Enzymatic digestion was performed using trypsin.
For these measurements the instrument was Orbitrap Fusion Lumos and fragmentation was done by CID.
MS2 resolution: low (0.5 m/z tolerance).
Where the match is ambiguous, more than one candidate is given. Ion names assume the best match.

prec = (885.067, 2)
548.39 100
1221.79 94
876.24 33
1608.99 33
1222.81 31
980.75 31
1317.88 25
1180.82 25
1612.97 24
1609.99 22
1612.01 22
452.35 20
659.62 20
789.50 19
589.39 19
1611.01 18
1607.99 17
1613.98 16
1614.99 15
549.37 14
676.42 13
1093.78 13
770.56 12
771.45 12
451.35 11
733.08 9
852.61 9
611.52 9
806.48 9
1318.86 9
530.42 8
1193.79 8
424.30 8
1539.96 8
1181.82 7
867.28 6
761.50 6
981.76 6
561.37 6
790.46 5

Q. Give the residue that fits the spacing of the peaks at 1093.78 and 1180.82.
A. Observed 87.04, residue mass 87.03, matched to serine (S).

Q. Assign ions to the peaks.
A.
451.35: y1
548.39: y2
980.75: y3
1093.78: y4
1180.82: y5
1317.88: y6
659.62: y6++
452.35: b1
589.39: b2
676.42: b3
789.50: b4
1221.79: b5
611.52: b5++
1318.86: b6
530.42: y2-H2O
424.30: a1
561.37: a2
761.50: a4
1193.79: a5
876.24: p-H2O++
549.37: y2 13C
790.46: b4 13C
981.76: y3 13C
1181.82: y5 13C
1222.81: b5 13C

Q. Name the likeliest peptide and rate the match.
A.
1. [TMTpro]-FHSLK[TMTpro]PK[TMTpro] - 99%

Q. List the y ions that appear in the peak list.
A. y1, y2, y3, y4, y5 and y6.

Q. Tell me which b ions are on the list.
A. b1, b2, b3, b4, b5 and b6.